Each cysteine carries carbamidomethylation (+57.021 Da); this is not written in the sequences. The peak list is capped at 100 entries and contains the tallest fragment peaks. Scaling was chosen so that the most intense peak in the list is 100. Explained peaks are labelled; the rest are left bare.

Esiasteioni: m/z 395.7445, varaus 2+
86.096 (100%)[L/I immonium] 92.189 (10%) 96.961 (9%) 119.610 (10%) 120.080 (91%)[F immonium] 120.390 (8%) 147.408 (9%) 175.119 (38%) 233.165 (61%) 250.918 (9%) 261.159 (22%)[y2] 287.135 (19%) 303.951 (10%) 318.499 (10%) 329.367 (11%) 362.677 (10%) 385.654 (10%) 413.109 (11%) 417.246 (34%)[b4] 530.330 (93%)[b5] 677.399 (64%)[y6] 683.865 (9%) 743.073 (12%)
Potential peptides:
#1 IGFVINK - leaning

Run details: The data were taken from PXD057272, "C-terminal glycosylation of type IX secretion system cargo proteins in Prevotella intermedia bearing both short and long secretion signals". The sample comes from Prevotella intermedia ATCC 25611 = DSM 20706. The sample: strain: ATCC 25611; medium: brain-heart infusion and tryptic soy broth with hemin, vitamin K and cysteine; time: 24 h growth. Protease: trypsin. The spectra were recorded on Orbitrap Fusion Lumos.